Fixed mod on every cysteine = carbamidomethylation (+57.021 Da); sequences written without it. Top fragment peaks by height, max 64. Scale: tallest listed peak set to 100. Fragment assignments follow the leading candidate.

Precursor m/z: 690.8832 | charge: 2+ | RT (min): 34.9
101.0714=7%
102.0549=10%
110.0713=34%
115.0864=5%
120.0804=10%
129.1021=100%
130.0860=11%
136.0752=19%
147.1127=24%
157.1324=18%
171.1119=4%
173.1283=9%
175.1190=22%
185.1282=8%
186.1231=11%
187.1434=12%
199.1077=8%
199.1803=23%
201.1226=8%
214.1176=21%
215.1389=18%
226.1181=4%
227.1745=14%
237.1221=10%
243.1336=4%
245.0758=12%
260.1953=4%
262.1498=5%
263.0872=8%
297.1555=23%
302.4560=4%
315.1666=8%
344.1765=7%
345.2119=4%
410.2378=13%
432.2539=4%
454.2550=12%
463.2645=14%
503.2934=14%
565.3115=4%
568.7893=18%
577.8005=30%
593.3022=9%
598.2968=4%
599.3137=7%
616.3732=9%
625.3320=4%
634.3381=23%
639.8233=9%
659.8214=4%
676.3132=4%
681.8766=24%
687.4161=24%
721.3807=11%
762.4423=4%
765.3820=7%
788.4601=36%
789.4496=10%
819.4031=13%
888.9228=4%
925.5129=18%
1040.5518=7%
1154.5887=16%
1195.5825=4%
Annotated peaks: 788.46 is y8, 110.07 is Imm-H, 577.80 is y11^2, 681.88 is p-H2O^2, 687.42 is y7, 199.18 is a2, 634.34 is y12^2, 175.12 is y1, 925.51 is y9, 157.13 is int. AL-CO, 568.79 is y11-H2O^2, 1154.59 is y11, 503.29 is y5, 463.26 is y9^2, 227.17 is b2, 454.26 is y9-H2O^2, 616.37 is y6, 593.30 is b5, 185.13 is int. AL, 765.38 is b7, 1040.55 is y10, 432.25 is y4, 565.31 is a5, 625.33 is y12-H2O^2
Interpretation: ILNDHTALATGVR, 99%
Mods: none; Bond coverage: 10 of 12; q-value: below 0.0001; Taxon: Nasonia vitripennis; Order not fixed by the main ion series: T10-V12

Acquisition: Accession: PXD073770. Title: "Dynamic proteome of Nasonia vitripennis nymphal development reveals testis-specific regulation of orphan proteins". Sampled organism(s): Nasonia vitripennis. The proteins were cleaved with trypsin. Data were collected on Q Exactive HF.